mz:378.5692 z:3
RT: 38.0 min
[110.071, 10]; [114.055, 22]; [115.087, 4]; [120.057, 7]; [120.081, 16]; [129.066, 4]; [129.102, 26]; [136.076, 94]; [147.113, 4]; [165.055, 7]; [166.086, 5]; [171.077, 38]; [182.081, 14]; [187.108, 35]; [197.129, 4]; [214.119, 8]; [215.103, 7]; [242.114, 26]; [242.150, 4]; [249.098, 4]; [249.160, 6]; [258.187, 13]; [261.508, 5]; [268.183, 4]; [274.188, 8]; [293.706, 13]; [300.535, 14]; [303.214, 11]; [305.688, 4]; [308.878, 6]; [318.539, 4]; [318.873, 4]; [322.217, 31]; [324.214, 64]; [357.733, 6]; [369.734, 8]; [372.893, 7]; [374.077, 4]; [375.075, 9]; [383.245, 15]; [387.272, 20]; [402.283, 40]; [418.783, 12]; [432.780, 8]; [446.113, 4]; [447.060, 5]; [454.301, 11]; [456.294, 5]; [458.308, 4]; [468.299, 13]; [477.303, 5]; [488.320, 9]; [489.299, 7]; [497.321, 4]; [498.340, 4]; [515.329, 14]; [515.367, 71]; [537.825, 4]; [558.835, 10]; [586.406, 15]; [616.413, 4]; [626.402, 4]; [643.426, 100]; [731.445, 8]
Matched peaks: y1 +Y 182.08, y8^2+ 489.30, b5 626.40, b6-NH3^2+ 383.25, b7-NH3^2+ 432.78, b8-NH3^2+ 468.30, p-NH3^3+ 372.89, imm Y 136.08
Assignment: RTVRLRVAY
Estimated confidence: 85%
Other candidates: none
Formula: C50H88N18O12
Monoisotopic mass: 1132.6829 Da
Mass error: +2.5 ppm
Cleavages seen: 3 of 8
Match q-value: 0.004
Stretches of unproven order: T2-L5, R6-A8

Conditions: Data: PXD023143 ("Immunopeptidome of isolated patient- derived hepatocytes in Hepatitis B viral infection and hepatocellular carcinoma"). Origin (species): Homo sapiens. Digestion enzyme: none used. MS instrument: Orbitrap Fusion Lumos | fragmentation: HCD.